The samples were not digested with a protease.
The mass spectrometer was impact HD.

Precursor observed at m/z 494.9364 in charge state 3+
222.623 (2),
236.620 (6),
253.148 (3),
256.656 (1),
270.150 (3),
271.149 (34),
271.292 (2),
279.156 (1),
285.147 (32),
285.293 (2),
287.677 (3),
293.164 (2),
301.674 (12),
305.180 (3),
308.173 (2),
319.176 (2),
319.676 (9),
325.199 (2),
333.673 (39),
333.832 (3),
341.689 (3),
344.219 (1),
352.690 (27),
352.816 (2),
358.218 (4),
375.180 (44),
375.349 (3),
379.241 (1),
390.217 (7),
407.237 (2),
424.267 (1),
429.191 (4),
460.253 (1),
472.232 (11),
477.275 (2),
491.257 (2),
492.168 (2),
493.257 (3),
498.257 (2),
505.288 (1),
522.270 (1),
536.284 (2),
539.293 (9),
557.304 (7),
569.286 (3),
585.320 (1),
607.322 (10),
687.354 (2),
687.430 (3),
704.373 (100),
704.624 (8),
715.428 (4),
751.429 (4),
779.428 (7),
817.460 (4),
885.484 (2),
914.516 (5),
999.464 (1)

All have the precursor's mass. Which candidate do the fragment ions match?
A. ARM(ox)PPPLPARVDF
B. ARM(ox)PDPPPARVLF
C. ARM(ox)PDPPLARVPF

A = ARM(ox)PPPLPARVDF. Count the b and y ions that match: 14 for A, 3 for B and 3 for C.

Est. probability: 0.99
What each peak is: 704.373: y6 | 375.180: b3 | 333.673: b6^2+ | 285.147: b5^2+ | 352.690: y6^2+ | 472.232: b4 | 607.322: y5 | 539.293: internal PARVD | 779.428: b7 | 390.217: b7^2+ | 236.620: b4^2+ | 914.516: y8 | 715.428: b7-CH4SO | 817.460: y7 | 751.429: a7 | 569.286: b5 | 687.354: y6-NH3 | 325.199: internal PAR | 536.284: y4 | 498.257: internal RM(ox)PP | 505.288: b5-CH4SO | 424.267: internal PARV